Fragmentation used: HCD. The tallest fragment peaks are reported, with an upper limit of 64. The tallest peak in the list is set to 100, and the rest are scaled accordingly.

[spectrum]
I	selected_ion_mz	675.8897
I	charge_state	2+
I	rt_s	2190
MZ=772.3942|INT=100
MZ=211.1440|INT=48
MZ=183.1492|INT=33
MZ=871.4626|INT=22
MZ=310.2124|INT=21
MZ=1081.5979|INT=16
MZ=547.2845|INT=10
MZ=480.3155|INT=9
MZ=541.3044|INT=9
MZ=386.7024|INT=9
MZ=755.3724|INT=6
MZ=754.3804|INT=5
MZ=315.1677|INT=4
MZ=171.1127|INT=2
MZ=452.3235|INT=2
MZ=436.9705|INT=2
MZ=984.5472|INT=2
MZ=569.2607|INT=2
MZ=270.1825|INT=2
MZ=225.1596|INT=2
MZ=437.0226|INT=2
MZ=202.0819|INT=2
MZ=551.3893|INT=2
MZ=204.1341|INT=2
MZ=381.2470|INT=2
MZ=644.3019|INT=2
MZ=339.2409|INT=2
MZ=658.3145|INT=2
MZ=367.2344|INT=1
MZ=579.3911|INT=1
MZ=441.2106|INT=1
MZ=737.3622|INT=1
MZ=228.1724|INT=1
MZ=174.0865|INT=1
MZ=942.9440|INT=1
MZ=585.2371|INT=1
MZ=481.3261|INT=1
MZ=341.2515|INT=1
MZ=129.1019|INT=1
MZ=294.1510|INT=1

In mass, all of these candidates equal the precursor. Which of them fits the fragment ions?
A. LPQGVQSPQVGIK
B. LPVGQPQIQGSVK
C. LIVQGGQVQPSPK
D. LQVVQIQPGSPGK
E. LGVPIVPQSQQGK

Candidate E: LGVPIVPQSQQGK. b and y ions matched: 1 for A, 4 for B, 0 for C, 1 for D and 13 for E.

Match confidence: 99%
What each peak is:
m/z 204.1341: y2
m/z 547.2845: y5
m/z 772.3942: y7
m/z 386.7024: y7 2+
m/z 871.4626: y8
m/z 984.5472: y9
m/z 1081.5979: y10
m/z 541.3044: y10 2+
m/z 171.1127: b2
m/z 270.1825: b3
m/z 367.2344: b4
m/z 480.3155: b5
m/z 579.3911: b6
m/z 129.1019: y1-H2O
m/z 315.1677: y3-NH3
m/z 658.3145: y6-NH3
m/z 754.3804: y7-H2O
m/z 755.3724: y7-NH3
m/z 339.2409: a4
m/z 452.3235: a5
m/z 551.3893: a6
m/z 183.1492: int(PI-CO)
m/z 211.1440: int(PI)
m/z 310.2124: int(VPI)
m/z 441.2106: int(PQSQ)